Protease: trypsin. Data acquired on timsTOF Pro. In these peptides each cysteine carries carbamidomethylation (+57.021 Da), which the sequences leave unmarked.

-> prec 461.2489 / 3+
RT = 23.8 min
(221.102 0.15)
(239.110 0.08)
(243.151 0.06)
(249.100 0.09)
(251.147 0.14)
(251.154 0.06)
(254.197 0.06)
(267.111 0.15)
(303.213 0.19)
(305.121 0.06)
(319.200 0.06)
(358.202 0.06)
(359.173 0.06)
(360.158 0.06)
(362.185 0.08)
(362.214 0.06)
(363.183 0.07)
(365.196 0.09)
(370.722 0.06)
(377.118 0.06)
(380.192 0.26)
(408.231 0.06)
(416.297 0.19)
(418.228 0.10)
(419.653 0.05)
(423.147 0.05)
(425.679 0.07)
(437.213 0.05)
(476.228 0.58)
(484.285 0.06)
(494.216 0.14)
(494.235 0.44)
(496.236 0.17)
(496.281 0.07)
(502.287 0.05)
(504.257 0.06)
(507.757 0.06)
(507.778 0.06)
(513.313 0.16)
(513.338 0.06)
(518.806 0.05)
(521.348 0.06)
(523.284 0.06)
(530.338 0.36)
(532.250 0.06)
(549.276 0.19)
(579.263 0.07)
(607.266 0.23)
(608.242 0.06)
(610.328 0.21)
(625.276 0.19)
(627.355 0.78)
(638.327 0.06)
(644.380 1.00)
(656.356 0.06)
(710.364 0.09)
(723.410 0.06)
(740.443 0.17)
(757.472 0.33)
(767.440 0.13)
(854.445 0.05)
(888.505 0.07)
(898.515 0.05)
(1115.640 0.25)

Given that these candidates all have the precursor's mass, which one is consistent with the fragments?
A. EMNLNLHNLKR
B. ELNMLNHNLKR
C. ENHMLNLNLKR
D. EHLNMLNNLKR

D, namely EHLNMLNNLKR.

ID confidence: 0.99
Ion assignments: 303.213 is y2+ +KR, 416.297 is y3+ +L, 530.338 is y4+ +N, 644.380 is y5+ +N, 757.472 is y6+ +L, 888.505 is y7+ +M, 1115.640 is y9+ +LN, 267.111 is b2+ +EH, 380.192 is b3+ +L, 494.235 is b4+ +N, 625.276 is b5+ +M, 513.313 is y4-NH3+, 627.355 is y5-NH3+, 740.443 is y6-NH3+, 370.722 is y6-NH3++, 249.100 is b2-H2O+, 362.185 is b3-H2O+, 476.228 is b4-H2O+, 607.266 is b5-H2O+, 608.242 is b5-NH3+, 239.110 is a2+, 359.173 is int(LNM), 496.236 is int(HLNM)